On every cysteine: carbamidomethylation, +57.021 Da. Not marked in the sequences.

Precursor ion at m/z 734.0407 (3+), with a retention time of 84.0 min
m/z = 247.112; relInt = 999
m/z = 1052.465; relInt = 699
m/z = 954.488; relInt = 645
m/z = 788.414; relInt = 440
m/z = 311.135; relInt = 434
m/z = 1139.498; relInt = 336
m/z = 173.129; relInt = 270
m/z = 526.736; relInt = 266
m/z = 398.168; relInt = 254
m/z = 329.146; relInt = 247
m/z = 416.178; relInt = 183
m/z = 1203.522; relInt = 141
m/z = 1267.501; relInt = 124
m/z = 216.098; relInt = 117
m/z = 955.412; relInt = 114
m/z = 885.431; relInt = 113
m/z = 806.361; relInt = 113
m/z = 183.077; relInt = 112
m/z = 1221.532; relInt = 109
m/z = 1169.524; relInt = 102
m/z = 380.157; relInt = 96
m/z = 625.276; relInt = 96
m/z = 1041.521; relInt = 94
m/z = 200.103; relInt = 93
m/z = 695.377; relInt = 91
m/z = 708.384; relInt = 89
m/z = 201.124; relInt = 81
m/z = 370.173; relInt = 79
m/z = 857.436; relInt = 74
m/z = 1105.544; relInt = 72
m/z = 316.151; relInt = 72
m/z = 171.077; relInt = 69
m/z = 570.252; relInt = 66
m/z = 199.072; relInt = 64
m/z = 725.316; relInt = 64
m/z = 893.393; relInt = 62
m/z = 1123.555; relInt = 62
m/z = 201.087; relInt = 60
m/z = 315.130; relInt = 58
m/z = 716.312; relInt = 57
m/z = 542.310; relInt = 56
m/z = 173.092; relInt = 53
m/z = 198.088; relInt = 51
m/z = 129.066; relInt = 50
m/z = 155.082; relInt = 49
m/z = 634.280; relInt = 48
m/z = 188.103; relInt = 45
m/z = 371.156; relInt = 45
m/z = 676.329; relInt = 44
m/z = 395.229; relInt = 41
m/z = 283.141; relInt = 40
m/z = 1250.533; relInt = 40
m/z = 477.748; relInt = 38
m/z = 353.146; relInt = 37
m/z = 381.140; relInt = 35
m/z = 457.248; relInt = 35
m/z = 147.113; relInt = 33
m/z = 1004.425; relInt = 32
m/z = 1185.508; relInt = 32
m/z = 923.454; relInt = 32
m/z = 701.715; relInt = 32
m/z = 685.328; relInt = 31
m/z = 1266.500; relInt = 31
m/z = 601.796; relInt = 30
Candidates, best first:
  RLPEGISASSPVAEEHS(ph)LIK: tentative
  RLPEGISASS(ph)PVAEEHSLIK: speculative
These differ only in where the modification sits.
Measured neutral mass: 2199.100 Da
Peaks accounted for under the best match: 147.113 (y(1)), 601.796 (y(10)²⁺), 1105.544 (y(9))

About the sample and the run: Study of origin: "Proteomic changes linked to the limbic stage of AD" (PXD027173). Organism: Homo sapiens. Sample conditions: material: brain tissue, entorhinal cortex; clinical group: Alzheimer's disease (Braak stage III-IV); extract: Fe(III)-IMAC phosphopeptide enrichment. The enzyme used for digestion was trypsin. Acquisition: HCD on Q Exactive HF.